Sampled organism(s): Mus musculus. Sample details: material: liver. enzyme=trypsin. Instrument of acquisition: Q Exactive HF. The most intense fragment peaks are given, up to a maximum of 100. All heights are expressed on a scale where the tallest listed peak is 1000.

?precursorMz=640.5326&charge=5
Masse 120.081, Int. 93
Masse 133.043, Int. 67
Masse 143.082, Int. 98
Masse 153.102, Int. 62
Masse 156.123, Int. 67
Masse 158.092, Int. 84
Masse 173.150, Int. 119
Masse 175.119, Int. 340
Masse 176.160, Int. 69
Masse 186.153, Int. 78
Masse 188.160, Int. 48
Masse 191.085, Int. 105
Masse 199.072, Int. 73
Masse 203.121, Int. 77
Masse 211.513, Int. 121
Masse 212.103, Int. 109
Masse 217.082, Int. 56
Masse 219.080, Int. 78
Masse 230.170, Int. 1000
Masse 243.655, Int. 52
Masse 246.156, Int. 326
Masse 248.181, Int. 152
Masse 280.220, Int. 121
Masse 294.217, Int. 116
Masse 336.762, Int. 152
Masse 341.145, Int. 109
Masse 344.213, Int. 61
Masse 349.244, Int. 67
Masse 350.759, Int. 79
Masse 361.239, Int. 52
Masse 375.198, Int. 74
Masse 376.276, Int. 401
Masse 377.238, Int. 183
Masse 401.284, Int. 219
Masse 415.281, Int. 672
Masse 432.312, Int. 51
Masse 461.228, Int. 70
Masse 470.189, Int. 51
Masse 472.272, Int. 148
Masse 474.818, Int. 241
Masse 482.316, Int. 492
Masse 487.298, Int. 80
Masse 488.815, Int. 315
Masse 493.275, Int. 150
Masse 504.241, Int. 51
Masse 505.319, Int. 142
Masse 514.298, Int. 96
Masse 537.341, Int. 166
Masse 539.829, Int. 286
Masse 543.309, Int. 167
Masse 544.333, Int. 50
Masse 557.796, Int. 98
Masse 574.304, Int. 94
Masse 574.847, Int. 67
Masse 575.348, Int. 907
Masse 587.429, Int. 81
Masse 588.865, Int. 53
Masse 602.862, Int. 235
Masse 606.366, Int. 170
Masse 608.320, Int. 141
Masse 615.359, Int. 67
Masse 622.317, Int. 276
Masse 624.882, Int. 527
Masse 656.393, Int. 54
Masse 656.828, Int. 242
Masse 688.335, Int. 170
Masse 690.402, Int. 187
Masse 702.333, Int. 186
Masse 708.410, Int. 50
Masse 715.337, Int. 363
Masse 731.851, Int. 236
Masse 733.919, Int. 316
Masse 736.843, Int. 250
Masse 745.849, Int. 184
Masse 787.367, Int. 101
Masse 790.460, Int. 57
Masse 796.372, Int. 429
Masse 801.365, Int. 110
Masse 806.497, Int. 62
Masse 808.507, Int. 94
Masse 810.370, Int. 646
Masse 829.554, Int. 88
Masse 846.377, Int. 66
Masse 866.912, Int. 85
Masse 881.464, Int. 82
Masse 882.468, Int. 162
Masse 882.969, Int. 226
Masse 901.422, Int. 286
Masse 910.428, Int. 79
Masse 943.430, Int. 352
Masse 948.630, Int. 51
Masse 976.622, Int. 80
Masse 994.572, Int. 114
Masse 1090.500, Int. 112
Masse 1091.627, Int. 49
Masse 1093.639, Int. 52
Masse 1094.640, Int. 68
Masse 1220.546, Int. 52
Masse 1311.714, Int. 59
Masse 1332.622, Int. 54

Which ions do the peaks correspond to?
{"120.08": "imm. F", "133.04": "imm. C(cam)", "230.17": "whole tag", "349.24": "a1+", "376.28": "y1+", "377.24": "b1+", "482.32": "y4++", "493.28": "b6++", "505.32": "y2+", "514.30": "b2+", "539.83": "y5++", "544.33": "internal ADK(tmt)", "557.80": "b7++", "575.35": "y6++", "606.37": "y3+", "622.32": "b8++", "624.88": "y7++", "690.40": "y8++", "702.33": "b9++", "733.92": "y9++", "736.84": "b10-H2O++", "745.85": "b10++", "790.46": "y10++", "801.37": "b11-H2O++", "810.37": "b11++", "866.91": "b12++", "901.42": "b13-H2O++", "910.43": "b13++"}

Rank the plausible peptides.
{"(tmt)-FHTVRDEEC(cam)SELSMVADK(tmt)TEK(tmt)": 0.99}
Probably mixed in: (tmt)-K(tmt)IEFPMPNEEAR/3 at m/z 640.35, with y1+ 175.12, y2+ 246.16, y3+ 375.20, y4+ 504.24, y6+ 715.34, b3+ 829.55, y7+ 846.38, y8+ 943.43, b4+ 976.62, y9+ 1090.50, y11+ 1332.62